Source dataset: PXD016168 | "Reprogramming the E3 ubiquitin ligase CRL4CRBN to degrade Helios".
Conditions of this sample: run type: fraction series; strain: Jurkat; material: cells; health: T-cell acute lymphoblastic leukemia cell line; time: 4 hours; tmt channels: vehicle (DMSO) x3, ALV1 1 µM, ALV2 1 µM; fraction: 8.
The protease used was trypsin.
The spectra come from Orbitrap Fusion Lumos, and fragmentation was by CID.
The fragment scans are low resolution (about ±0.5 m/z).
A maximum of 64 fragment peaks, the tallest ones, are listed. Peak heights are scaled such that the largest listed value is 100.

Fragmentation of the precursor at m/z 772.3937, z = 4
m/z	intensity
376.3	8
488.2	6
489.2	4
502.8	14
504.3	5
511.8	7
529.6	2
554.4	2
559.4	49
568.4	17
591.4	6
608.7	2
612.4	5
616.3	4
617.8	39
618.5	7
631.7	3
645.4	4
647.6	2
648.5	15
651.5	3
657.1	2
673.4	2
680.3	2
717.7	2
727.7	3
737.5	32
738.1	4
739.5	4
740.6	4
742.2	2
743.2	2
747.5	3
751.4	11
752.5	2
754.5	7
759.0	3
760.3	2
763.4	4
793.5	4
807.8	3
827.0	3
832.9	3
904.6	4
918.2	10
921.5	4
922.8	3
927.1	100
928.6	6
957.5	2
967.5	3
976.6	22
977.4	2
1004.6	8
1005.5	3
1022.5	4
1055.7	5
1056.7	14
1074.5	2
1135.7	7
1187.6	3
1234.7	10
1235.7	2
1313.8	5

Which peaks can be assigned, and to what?
- y14++, 927.1
- b9++, 617.8
- y15++, 976.6
- b8++, 568.4
- y4, 648.5
- b7-H2O++, 502.8
- y14-H2O++, 918.2
- b9, 1234.7
- b7-H2O, 1004.6
- y1, 376.3
- b8, 1135.7
- y3, 591.4
- y2, 504.3
- b10-H2O, 1313.8
- b6, 921.5
- b7, 1022.5
- b5, 793.5
- b7-H2O iso1, 1005.5
- b4, 680.3
- b9 iso1, 1235.7

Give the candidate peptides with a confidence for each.
1. (tmt)-GYDDLQTIVPTC(cam)QQQDFSIGSQK(tmt) (high, 99%)